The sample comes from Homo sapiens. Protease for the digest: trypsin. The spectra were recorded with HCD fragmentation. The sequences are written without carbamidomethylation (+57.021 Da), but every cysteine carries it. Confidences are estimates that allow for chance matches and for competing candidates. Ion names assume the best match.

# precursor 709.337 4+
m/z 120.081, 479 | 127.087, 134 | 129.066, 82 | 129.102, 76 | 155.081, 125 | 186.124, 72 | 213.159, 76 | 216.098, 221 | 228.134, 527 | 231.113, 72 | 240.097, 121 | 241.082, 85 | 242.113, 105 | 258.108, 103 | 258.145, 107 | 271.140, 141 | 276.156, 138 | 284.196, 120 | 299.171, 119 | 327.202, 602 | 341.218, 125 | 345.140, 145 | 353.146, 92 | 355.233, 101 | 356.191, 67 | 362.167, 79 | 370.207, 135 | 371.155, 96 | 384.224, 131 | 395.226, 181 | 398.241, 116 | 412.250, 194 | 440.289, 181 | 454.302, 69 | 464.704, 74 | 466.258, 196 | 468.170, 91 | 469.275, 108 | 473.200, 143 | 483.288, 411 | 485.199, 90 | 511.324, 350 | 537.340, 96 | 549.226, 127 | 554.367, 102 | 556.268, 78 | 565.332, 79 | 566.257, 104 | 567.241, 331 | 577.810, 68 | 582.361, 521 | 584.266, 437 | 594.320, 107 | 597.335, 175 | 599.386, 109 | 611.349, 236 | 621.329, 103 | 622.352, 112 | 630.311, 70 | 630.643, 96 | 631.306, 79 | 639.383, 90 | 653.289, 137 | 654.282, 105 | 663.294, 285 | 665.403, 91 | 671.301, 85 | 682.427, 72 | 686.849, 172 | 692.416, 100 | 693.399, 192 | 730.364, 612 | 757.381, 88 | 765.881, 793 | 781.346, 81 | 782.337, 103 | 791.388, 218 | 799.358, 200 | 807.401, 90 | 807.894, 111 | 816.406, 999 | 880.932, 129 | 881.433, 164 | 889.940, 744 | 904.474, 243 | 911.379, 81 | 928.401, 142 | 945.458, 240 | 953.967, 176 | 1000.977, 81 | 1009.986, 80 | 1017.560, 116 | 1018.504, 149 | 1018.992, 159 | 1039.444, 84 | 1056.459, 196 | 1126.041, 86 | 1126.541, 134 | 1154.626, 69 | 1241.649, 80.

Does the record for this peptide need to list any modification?
Modifications to report: none.

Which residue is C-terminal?
Lysine [K].

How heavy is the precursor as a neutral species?
2833.319 Da, i.e. (m/z − 1.00728) × 4.

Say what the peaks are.
y2+ +EK 276.156
y6+ 663.294
y7+ +K 791.388
y8+ +L 904.474
y9+ +L 1017.560
y10+ +H 1154.626
y10++ 577.810
y11+ +S 1241.649
y11++ 621.329
y12++ +M 686.849
y13++ +S 730.364
y14++ +A 765.881
y15++ +T 816.406
y16++ +F 889.940
y17++ +Q 953.967
y20++ +SQE 1126.041
b2+ +GP 155.081
b3+ +S 242.113
b4+ +E 371.155
b5+ +N 485.199
b6+ +V 584.266
b7+ +S 671.301
b8+ +Q 799.358
b9+ +E 928.401
b10+ +Q 1056.459
y1-H2O+ 129.102
y2-H2O+ 258.145
y15-H2O++ 807.401
y15-NH3++ 807.894
y16-H2O++ 880.932
y16-NH3++ 881.433
y17-NH3++ 945.458
y18-NH3++ 1009.986
b4-H2O+ 353.146
b5-NH3+ 468.170
b6-H2O+ 566.257
b6-NH3+ 567.241
b7-H2O+ 653.289
b8-H2O+ 781.346
b8-NH3+ 782.337
b9-NH3+ 911.379
a2+ 127.087
a6+ 556.268
int(KG) 186.124
int(SQ) 216.098
int(QE-H2O) 240.097
int(QE) 258.108
int(SQE) 345.140
int(SQEQ) 473.200
Imm-F 120.081
y20++ isotope 1126.541

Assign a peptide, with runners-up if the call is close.
GPSENVSQEQFTASMSHLLKGNSEEK [98%]

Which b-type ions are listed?
b2, b3, b4, b5, b6, b7, b8, b9 and b10.

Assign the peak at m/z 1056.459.
The peak at m/z 1056.459 is the ion b10+, which here means the first 10 residues (GPSENVSQEQ), charge 1+.